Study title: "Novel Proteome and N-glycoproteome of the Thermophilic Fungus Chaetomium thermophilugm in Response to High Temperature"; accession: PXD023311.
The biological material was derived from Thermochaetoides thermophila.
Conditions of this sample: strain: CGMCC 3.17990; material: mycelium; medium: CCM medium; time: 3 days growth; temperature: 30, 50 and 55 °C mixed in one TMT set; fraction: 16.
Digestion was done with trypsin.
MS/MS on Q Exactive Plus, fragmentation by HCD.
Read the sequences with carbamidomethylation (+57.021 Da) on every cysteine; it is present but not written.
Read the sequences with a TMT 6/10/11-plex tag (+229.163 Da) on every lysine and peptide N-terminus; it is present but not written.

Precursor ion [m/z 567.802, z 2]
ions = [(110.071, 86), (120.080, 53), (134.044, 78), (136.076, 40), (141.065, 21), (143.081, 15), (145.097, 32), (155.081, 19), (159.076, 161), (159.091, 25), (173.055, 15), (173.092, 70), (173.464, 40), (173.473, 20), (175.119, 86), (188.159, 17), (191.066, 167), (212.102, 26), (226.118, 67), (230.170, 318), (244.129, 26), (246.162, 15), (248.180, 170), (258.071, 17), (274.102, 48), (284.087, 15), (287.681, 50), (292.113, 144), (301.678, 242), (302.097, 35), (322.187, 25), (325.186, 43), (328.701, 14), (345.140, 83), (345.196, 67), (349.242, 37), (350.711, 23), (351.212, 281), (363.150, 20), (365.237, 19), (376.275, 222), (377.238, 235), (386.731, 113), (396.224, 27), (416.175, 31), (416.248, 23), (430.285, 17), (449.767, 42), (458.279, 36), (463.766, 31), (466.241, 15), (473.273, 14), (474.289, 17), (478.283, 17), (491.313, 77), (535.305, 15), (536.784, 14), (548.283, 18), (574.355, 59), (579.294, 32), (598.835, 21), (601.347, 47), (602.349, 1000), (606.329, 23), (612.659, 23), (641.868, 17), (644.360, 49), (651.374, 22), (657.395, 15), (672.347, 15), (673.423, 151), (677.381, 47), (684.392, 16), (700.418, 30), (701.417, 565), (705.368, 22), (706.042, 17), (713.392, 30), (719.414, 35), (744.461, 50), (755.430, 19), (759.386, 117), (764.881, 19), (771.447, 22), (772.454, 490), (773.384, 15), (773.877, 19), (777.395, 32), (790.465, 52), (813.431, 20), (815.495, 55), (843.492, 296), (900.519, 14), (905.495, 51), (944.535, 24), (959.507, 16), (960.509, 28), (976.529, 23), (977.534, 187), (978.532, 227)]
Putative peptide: FPQVAATGD (almost certain, 99%)
Modified residues: only the fixed ones
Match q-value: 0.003
Protein match: Maltose/maltodextrin-binding periplasmic protein (malE, P0AEX9)
Termini: one end was not made by the enzyme
Order not fixed by the main ion series: none
Fragment matches: 120.080 is immonium F, 134.044 is y1, 141.065 is int TG-H2O, 143.081 is int AA, 145.097 is int AT-CO, 155.081 is int AT-H2O, 159.076 is int TG, 173.055 is y2-H2O, 173.092 is int AT, 191.066 is y2, 226.118 is int PQ, 230.170 is cleaved tag, 244.129 is int AAT, 274.102 is y3-H2O, 292.113 is y3, 325.186 is int PQV, 345.140 is y4-H2O, 349.242 is a1, 363.150 is y4, 377.238 is b1, 396.224 is int PQVA, 416.175 is y5-H2O, 474.289 is b2, 574.355 is a3, 602.349 is b3, 673.423 is a4, 684.392 is b4-NH3, 701.417 is b4, 744.461 is a5, 755.430 is b5-NH3, 772.454 is b5, 815.495 is a6, 843.492 is b6, 944.535 is b7